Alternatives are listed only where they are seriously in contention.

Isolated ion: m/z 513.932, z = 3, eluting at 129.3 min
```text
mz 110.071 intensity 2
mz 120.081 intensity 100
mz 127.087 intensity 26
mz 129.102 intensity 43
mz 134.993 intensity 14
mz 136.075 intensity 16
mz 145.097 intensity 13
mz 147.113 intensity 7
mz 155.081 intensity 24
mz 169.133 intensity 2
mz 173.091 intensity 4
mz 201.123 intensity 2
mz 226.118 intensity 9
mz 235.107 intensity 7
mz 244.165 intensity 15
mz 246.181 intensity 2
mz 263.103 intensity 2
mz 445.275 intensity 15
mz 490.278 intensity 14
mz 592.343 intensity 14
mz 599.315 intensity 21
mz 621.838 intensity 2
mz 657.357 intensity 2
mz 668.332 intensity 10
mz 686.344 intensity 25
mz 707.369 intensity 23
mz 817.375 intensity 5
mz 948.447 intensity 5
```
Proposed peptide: VREVDSFDFAQVK
Confidence: confident, 99%
Elemental formula: C69H106N18O22; Calculated mass: 1538.7729 Da; Explained intensity: 65%; Precursor neutral mass: 1538.774 Da
Identified fragments:
120.08 → b2-NH3++
129.10 → y1-H2O
147.11 → y1
235.11 → int. SF
246.18 → y2
263.10 → int. FD
445.28 → y4
592.34 → y5
599.32 → b5
668.33 → b6-H2O
686.34 → b6
707.37 → y6
948.45 → b8

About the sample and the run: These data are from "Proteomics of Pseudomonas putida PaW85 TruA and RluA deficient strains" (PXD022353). The sample analysed here came from Pseudomonas putida KT2440. The sample: strain: PaW85 (KT2440 isogenic); material: whole cells; genotype: wild type; medium: M9 glucose + casamino acids; time: mid-log phase. The protease here was trypsin. Measurements were performed with LTQ Orbitrap XL as the instrument.